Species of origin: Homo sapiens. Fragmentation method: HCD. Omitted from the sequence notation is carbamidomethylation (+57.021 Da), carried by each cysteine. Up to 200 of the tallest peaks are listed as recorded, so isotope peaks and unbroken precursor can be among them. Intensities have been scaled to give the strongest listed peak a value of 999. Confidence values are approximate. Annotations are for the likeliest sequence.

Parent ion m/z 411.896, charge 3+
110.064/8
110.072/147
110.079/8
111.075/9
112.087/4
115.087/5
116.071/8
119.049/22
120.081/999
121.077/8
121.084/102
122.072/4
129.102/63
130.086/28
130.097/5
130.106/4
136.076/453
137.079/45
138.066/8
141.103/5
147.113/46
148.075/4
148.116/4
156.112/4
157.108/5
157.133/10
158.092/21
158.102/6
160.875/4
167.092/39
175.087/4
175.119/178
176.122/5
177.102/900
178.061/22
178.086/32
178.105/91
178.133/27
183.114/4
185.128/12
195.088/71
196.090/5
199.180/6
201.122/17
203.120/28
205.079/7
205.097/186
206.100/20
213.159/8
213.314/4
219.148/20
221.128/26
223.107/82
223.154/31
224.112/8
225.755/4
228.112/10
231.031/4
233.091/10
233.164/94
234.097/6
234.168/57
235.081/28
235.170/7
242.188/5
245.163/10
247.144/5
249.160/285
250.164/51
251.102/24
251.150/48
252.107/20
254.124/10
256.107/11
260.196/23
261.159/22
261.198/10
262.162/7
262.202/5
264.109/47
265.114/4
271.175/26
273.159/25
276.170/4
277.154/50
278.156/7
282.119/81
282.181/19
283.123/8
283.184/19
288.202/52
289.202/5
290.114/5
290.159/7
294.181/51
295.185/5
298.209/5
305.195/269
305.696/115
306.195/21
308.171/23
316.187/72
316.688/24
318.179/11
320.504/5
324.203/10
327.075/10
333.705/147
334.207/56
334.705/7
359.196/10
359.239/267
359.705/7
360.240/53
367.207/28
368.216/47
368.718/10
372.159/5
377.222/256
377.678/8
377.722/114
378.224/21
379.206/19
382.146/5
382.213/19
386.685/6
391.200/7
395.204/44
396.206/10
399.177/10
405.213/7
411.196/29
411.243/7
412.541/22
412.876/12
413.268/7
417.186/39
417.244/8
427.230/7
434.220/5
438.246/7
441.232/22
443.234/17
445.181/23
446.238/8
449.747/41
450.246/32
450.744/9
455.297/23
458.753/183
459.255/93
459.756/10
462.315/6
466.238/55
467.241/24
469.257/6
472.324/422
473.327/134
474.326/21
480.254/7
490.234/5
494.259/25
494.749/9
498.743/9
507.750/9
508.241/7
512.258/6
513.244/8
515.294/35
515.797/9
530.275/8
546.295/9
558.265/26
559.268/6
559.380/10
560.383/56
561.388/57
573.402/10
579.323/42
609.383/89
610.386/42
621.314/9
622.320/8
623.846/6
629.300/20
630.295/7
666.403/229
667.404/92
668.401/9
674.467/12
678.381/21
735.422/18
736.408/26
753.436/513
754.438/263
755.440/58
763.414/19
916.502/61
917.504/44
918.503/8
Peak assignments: 110.072 -> imm(H); 111.075 -> imm(H) M+1; 112.087 -> imm(R-NH3); 120.081 -> imm(F); 121.084 -> imm(F) M+1; 136.076 -> imm(Y); 137.079 -> imm(Y) M+1; 157.108 -> y1-H2O; 157.133 -> internal-LA-CO; 158.092 -> y1-NH3; 167.092 -> internal-GH-CO; 175.119 -> y1; 176.122 -> y1 M+1; 177.102 -> a2; 178.105 -> a2 M+1; 185.128 -> internal-LA; 195.088 -> internal-GH; 196.090 -> internal-GH M+1; 205.097 -> b2; 206.100 -> b2 M+1; 223.107 -> internal-YS-CO; 223.154 -> internal-HL-CO; 224.112 -> internal-YS-CO M+1; 233.091 -> internal-YS-H2O; 233.164 -> internal-FL-CO; 249.160 -> internal-LY-CO; 250.164 -> internal-LY-CO M+1; 251.102 -> internal-YS; 251.150 -> internal-HL; 261.159 -> internal-FL; 262.162 -> internal-FL M+1; 264.109 -> internal-SGH-H2O; 265.114 -> internal-SGH-H2O M+1; 271.175 -> y2-NH3; 277.154 -> internal-LY; 278.156 -> internal-LY M+1; 282.119 -> internal-SGH; 283.123 -> internal-SGH M+1; 288.202 -> y2; 305.195 -> y5 2+; 305.696 -> y5 2+ M+1; 306.195 -> y5 2+ M+2; 308.171 -> internal-GHL; 318.179 -> b3; 333.705 -> y6 2+; 334.207 -> y6 2+ M+1; 334.705 -> y6 2+ M+2; 359.239 -> y3; 360.240 -> y3 M+1; 368.216 -> y7-H2O 2+; 368.718 -> y7-H2O 2+ M+1; 377.222 -> y7 2+; 377.722 -> y7 2+ M+1; 378.224 -> y7 2+ M+2; 379.206 -> internal-GHLA; 395.204 -> internal-SGHL; 396.206 -> internal-SGHL M+1; 445.181 -> internal-YSGH; 449.747 -> y8-H2O 2+; 450.246 -> y8-H2O 2+ M+1; 450.744 -> y8-H2O 2+ M+2; 455.297 -> y4-NH3; 458.753 -> y8 2+; 459.255 -> y8 2+ M+1; 459.756 -> y8 2+ M+2; 472.324 -> y4; 473.327 -> y4 M+1; 474.326 -> y4 M+2; 515.294 -> y9 2+; 515.797 -> y9 2+ M+1; 609.383 -> y5; 610.386 -> y5 M+1; 666.403 -> y6; 667.404 -> y6 M+1; 735.422 -> y7-H2O; 736.408 -> y7-NH3; 753.436 -> y7; 754.438 -> y7 M+1; 755.440 -> y7 M+2; 916.502 -> y8; 917.504 -> y8 M+1; 918.503 -> y8 M+2
Sequence: GFLYSGHLALR
Assignment confidence: secure
Molecular formula: C58H88N16O14; Calculated mass: 1232.6666 Da; Matched intensity: 82%; Backbone bonds with an ion: 9 of 10; From protein: N-acetyllactosaminide beta-1,3-N-acetylglucosaminyltransferase 2 (B3GNT2, Q9NY97); Location: 308-318; Species: Homo sapiens; Precursor neutral mass: 1232.666 Da; Order not shown by the fragments: G1-F2